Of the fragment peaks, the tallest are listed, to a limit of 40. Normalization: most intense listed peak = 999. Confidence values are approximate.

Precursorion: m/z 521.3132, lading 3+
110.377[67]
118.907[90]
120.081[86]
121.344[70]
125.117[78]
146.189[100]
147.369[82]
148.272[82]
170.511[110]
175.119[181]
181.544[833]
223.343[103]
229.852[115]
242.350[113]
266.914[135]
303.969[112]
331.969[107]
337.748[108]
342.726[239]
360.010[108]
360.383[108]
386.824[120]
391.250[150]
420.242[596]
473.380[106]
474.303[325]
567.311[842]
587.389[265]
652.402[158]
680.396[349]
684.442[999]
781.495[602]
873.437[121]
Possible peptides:
1) (tmtpro)-DFLTPPLLSVR | firm, 99%
Modifications: a TMTpro tag on the N-terminus
Monoisotopic mass: 1560.9200 Da
Mass error: -1.4 ppm
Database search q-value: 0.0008
Protein's organism: Mus musculus
Measured neutral mass: 1560.918 Da
Order taken from the database: L8-V10
Ions assigned: y6 684.44; b2 567.31; y7 781.50; b1 420.24; b3 680.40; y4 474.30; y5 587.39; y6(2+) 342.73; y1 175.12; a3 652.40; y7(2+) 391.25; F immonium 120.08

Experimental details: The material is from Mus musculus. Cortex synaptic (Triton-insoluble) fraction; urea/thiourea extraction, barocycler trypsin digestion, TMTpro 16plex labelling, high-pH reversed-phase fractionation with concatenation; nanoLC C18 on Orbitrap Eclipse with FAIMS (CV -45/-60/-75), HCD MS2. Protein digestion was performed with trypsin.